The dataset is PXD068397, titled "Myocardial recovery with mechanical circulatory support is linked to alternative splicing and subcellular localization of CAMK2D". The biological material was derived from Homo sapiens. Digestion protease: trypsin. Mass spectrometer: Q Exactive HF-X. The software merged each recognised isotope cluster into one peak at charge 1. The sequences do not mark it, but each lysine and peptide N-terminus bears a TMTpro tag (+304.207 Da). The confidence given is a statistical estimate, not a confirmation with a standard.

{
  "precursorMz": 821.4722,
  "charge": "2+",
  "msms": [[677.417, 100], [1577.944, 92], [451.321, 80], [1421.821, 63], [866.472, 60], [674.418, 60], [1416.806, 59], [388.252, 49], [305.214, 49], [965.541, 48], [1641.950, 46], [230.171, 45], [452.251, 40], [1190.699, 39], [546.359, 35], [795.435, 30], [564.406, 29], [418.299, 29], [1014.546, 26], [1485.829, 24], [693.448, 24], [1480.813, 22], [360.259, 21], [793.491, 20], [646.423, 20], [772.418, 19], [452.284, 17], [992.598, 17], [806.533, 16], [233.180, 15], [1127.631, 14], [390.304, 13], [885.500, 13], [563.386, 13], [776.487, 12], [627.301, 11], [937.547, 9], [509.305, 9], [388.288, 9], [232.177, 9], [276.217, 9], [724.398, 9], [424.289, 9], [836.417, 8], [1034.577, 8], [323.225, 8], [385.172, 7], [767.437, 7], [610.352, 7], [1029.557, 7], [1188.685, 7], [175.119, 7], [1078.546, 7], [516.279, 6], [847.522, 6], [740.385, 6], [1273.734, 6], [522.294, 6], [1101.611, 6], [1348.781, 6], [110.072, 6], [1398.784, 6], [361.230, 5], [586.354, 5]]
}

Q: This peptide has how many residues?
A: 9 amino acid residues.

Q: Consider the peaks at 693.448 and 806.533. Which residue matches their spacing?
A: Gap 113.085: leucine or isoleucine (L/I), residue mass 113.084.

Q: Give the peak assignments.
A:
451.32	y1 +K
564.41	y2 +I
693.45	y3 +E
806.53	y4 +I
992.60	y6 +GE
1190.70	y8 +PT
452.25	b1 +M[+15.9949]
836.42	b5
1078.55	b7 +IE
586.35	b3-CH4SO
772.42	b5-CH4SO
885.50	b6-CH4SO
1014.55	b7-CH4SO
1127.63	b8-CH4SO
1641.95	parent
305.21	whole tag

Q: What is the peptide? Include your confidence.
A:
  M[+15.9949]PTGEIEIK - 95%

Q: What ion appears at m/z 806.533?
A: The m/z 806.533 peak is y4, meaning the last 4 residues (IEIK), charge 1+.

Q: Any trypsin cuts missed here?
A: Zero.

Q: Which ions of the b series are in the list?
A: b1, b5 and b7.